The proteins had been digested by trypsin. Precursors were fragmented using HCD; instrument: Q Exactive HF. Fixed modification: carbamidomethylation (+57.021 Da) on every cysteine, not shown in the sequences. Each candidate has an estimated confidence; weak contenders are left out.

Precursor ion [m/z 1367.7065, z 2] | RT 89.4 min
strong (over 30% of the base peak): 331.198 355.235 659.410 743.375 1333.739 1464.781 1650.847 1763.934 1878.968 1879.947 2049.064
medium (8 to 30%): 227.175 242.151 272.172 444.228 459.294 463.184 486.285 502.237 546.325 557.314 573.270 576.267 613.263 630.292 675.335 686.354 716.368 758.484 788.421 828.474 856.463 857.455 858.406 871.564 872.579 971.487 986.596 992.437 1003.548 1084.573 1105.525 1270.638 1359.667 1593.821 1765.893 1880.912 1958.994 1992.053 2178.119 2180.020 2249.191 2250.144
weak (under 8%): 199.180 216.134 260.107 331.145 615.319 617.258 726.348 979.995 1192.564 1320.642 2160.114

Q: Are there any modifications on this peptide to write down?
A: None.

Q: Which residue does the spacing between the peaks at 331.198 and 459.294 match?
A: The two peaks differ by 128.096; this matches lysine (K), residue mass 128.095.

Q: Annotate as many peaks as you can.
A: 331.20 = y3 | 459.29 = y4 | 546.33 = y5 | 659.41 = y6 | 758.48 = y7 | 871.56 = y8 | 986.60 = y9 | 1333.74 = y12 | 1464.78 = y13 | 1593.82 = y14 | 1650.85 = y15 | 1763.93 = y16 | 1878.97 = y17 | 1992.05 = y18 | 2049.06 = y19 | 2178.12 = y20 | 227.18 = b2 | 355.24 = b3 | 557.31 = b5 | 686.35 = b6 | 743.38 = b7 | 856.46 = b8 | 971.49 = b9 | 1084.57 = b10 | 1270.64 = b12 | 216.13 = y2-H2O | 788.42 = y14-H2O++ | 2160.11 = y20-H2O | 726.35 = b7-NH3 | 199.18 = a2 | 242.15 = int LQ | 260.11 = int QM | 331.15 = int QMA | 444.23 = int LQMA | 463.18 = int PSYD | 576.27 = int PSYDL | 675.34 = int PSYDLV

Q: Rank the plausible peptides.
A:
  ILQMAEGIDIGEMPSYDLVLSKPSK, 0.99

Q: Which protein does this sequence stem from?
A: NF-kappa-B-repressing factor (NKRF, O15226), residues 4 to 28.

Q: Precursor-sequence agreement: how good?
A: Using the theoretical m/z of 1367.7057, one obtains an error of +0.6 ppm.

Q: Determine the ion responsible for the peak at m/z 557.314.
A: The ion observed at m/z 557.314 is b5. It represents the first 5 residues (ILQMA), charge 1+.